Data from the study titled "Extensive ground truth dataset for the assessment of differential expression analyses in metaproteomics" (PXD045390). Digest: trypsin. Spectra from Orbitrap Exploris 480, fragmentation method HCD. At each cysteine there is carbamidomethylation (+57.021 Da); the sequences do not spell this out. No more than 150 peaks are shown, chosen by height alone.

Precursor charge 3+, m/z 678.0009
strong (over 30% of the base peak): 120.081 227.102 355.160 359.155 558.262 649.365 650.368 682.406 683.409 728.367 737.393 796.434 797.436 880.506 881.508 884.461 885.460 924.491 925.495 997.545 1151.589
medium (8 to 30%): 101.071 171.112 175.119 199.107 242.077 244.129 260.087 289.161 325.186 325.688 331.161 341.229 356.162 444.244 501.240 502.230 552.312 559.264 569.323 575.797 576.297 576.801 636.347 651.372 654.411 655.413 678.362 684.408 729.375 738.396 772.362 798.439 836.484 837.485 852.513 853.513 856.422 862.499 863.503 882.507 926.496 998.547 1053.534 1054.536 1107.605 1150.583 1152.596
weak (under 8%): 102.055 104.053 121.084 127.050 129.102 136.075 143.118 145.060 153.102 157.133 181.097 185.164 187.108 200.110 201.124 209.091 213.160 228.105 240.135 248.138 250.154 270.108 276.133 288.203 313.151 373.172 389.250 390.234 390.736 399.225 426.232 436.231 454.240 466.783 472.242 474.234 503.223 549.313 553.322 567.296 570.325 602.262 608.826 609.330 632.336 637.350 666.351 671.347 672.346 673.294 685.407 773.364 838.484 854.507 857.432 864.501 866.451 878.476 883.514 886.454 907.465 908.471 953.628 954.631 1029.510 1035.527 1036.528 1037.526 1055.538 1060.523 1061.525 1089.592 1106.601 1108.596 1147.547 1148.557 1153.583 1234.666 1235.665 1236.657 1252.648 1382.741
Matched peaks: y1 +R 175.119; y2 +N 289.161; y4 +PD 501.240; y5 +G 558.262; y6 +L 671.347; y7 +G 728.367; y8 +Q 856.422; y10 +GF 1060.523; y11 +S 1147.547; b6 602.262; b7 +A 673.294; b8 +V 772.362; b11 +ISG 1029.510; Imm-Q 101.071; Imm-E 102.055; Imm-M 104.053; Imm-F 120.081; Imm-F iso1 121.084; y5 iso1 559.264; y6 iso1 672.346; y7 iso1 729.375; b8 iso1 773.364; y8 iso1 857.432; y10 iso1 1061.525; y11 iso1 1148.557
Ranked matches:
1. MGEGQVAVISGFQGLGPDNR (confidence 99%)
Bond coverage: 13 of 19
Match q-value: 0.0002
Observed mass: 2030.981 Da
Order taken from the database: M1-V6, P17-D18
Likely interfering peptide: AIRPMLPTPEQFPYTLR/3 at m/z 677.37, with y2 288.203; b3 341.229; y3 389.250; y4 552.312; b5 569.323; y5 649.365; b6 682.406; y6 796.434; b8 880.506; y7 924.491; y8 1053.534; b10 1106.601; y9 1150.583; b11 1234.666